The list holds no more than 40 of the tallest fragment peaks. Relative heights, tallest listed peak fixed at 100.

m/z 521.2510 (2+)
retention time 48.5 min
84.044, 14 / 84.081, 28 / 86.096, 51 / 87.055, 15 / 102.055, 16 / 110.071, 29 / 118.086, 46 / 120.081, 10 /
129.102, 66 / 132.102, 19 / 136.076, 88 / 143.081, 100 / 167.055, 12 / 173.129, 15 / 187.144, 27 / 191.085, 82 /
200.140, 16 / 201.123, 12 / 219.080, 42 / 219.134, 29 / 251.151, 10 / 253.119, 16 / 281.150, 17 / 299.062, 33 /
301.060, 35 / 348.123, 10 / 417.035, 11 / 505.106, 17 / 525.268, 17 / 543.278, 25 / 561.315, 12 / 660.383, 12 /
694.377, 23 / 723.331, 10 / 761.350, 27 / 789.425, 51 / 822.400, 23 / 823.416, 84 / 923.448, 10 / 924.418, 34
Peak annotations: 118.086 is y1 +V | 281.150 is y2 +Y | 694.377 is y6 | 823.416 is y7 +E | 219.080 is b2 +SM | 348.123 is b3 +E | 761.350 is b7 | 924.418 is b8 +Y | 191.085 is a2 | 84.044 is imm E-H2O | 84.081 is imm K-NH3 | 102.055 is imm E | 136.076 is imm Y
Best hit: SMEDAKVYV
How sure: 99%
Runners-up: none
Modified residues: none
Elemental formula: C45H72N10O16S
Theoretical neutral mass: 1040.4848 Da
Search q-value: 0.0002
Source protein: Thioredoxin domain-containing protein 5 (TXNDC5, Q8NBS9)
Position in protein: 108-116
Species: Homo sapiens
Observed mass: 1040.487 Da
Order taken from the database: S1-M2, D4-V7

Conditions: Taxon: Homo sapiens. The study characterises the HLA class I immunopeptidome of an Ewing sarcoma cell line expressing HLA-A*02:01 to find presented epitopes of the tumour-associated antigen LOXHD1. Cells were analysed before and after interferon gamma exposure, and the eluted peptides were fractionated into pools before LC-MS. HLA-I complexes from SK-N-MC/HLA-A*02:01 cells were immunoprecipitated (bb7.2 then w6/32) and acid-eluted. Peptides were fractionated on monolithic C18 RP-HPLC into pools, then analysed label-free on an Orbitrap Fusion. Digestion: none; peptides measured without protease treatment. MS/MS on Orbitrap Fusion, fragmentation by HCD.